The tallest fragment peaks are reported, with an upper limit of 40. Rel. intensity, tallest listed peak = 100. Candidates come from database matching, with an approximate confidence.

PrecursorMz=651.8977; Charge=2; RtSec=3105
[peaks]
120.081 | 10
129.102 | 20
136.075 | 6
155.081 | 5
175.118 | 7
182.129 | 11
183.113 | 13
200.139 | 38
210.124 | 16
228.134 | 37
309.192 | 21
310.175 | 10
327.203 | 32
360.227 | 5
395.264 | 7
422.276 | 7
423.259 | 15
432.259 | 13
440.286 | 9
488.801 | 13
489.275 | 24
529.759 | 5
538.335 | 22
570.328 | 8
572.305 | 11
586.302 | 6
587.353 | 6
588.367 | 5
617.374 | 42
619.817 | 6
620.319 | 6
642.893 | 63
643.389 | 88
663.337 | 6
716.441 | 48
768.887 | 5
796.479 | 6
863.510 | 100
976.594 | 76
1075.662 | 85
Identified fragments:
- 175.118: y1 +R
- 489.275: y4 +SVQ
- 617.374: y5 +K
- 309.192: y5²⁺
- 716.441: y6 +V
- 863.510: y7 +F
- 432.259: y7²⁺
- 976.594: y8 +I
- 488.801: y8²⁺
- 1075.662: y9 +V
- 538.335: y9²⁺
- 228.134: b2 +QV
- 327.203: b3 +V
- 440.286: b4 +I
- 587.353: b5 +F
- 210.124: b2-H2O
- 310.175: b3-NH3
- 422.276: b4-H2O
- 423.259: b4-NH3
- 570.328: b5-NH3
- 200.139: a2
- 642.893: precursor-H2O²⁺
- 643.389: precursor-NH3²⁺
- 360.227: int(VIF)
- 120.081: Imm-F
Interpretation: QVVIFVKSVQR, near certain, 99%
Modifications: none
Chemical formula: C60H103N17O15
Calculated monoisotopic mass: 1301.7820 Da
Error: -0.9 ppm
Cleavages seen: 7 of 10
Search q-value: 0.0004
Protein: Spliceosome RNA helicase DDX39B (DDX39B, Q13838)
Residues the ladder does not order: Q1-V2, S8-Q10

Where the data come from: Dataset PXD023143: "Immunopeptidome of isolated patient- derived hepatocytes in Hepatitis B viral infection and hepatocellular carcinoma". The sample analysed here came from Homo sapiens. Sample details: extract: HLA-I bound peptides (immunoprecipitation). Peptides analyzed as is, no protease digest. Fragment spectra were generated by HCD and measured on Orbitrap Fusion Lumos.